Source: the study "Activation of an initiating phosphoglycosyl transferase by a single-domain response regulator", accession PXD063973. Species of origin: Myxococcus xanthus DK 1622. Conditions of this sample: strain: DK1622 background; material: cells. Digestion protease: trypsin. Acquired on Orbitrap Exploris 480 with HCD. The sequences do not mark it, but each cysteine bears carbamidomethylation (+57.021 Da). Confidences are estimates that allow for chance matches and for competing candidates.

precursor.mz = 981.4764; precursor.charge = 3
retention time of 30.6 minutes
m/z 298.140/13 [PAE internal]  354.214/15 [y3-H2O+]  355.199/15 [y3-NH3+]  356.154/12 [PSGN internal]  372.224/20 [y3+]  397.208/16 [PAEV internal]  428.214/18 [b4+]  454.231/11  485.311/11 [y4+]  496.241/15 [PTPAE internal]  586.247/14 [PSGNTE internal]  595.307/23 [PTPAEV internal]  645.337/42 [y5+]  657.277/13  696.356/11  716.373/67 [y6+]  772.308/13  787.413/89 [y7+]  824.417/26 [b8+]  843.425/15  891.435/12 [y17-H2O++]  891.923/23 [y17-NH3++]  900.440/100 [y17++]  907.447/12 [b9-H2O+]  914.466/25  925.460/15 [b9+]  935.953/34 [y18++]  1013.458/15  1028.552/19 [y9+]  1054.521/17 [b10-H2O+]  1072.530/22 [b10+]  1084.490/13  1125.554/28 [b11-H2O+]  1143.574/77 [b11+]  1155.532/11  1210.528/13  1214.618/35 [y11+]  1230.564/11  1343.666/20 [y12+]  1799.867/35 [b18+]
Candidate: TQPTPAEVTFAPSGNTEADQLAACLQPK (0.99)
Modified residues: only the fixed ones | Matched intensity: 85%